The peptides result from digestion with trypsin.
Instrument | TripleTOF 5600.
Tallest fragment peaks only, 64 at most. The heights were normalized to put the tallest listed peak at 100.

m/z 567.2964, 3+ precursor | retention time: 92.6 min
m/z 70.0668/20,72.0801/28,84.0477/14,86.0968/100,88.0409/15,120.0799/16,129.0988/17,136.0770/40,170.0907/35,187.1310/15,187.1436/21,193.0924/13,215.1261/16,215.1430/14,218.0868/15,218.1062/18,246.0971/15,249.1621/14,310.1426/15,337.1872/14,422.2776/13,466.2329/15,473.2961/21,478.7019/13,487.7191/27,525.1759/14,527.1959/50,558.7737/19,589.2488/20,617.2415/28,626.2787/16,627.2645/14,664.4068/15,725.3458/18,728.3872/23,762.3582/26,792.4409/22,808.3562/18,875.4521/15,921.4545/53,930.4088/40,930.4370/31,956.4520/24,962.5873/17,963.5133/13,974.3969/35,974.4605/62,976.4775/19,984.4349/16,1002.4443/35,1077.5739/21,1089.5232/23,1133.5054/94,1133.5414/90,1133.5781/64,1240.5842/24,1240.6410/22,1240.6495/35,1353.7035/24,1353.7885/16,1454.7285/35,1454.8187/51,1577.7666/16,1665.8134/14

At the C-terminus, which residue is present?
Residue: lysine (K).

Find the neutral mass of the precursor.
Using (m/z − 1.00728) × 3, the mass is 1698.867 Da.

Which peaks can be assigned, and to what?
86.0968 Imm-L/I, 1454.8187 y(12), 136.0770 Imm-Y, 1240.6495 y(10), 1353.7035 y(11), 792.4409 y(6), 1077.5739 y(9), 962.5873 y(8), 120.0799 Imm-F, 88.0409 Imm-D, 246.0971 b(2), 664.4068 y(5), 422.2776 y(3)

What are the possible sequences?
NMTLYDGLQELFKK
Assignment confidence: 99%

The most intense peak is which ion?
m/z 86.0968 is due to Imm-L/I, that is, the immonium ion of leucine or isoleucine.

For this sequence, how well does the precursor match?
From the calculated m/z, 567.2956, an error of +1.3 ppm follows.